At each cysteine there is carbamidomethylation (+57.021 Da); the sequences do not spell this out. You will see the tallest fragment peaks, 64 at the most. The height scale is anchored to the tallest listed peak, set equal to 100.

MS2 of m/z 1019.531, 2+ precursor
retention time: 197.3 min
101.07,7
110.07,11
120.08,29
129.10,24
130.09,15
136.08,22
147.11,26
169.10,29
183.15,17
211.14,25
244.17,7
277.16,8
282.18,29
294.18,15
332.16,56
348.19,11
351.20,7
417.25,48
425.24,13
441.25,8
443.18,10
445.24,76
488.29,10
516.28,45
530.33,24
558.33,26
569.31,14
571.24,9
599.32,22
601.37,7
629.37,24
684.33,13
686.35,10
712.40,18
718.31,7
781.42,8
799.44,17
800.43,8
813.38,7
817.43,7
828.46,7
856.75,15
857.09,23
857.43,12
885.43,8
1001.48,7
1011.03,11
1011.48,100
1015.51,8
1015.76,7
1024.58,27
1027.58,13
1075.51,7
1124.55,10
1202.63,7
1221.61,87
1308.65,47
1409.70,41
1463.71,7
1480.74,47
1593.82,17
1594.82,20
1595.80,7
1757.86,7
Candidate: LPAYLATSPIPTEDQFFK, probability 0.99
Chemical formula: C97H144N20O28
Share of listed intensity explained: 81%
From protein: Phosphatidate phosphatase LPIN2 (LPIN2, Q92539)
Location: 99-116
Taxon: Homo sapiens
Measured neutral mass: 2037.047 Da
Order not shown by the fragments: L1-P2, P9-I10, P11-T12
Interpreted peaks: imm(Q) = 101.07, imm(F) = 120.08, y1-H2O = 129.10, y1-NH3 = 130.09, imm(Y) = 136.08, y1 = 147.11, internal PA = 169.10, a2 = 183.15, b2 = 211.14, y2-NH3 = 277.16, b3 = 282.18, y2 = 294.18, internal PAY = 332.16, internal AYL = 348.19, a4 = 417.25, y3 = 441.25, internal PTED = 443.18, b4 = 445.24, internal PAYLA = 516.28, a5 = 530.33, b5 = 558.33, y4 = 569.31, internal PTEDQ = 571.24, a6 = 601.37, b6 = 629.37, y5 = 684.33, b7-H2O = 712.40, internal PTEDQF = 718.31, b8-H2O = 799.44, y6 = 813.38, parent-NH3++ = 1011.03, y8 = 1011.48, b10 = 1027.58, y10 = 1221.61, y11 = 1308.65, y12 = 1409.70, y13-NH3 = 1463.71, y13 = 1480.74, y14 = 1593.82, y14 isotope = 1594.82

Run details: The sample was sourced from Homo sapiens. Recorded for this sample: method: Q Exactive, LC-MS/MS. The proteins had been digested by trypsin. The spectra were recorded with HCD fragmentation.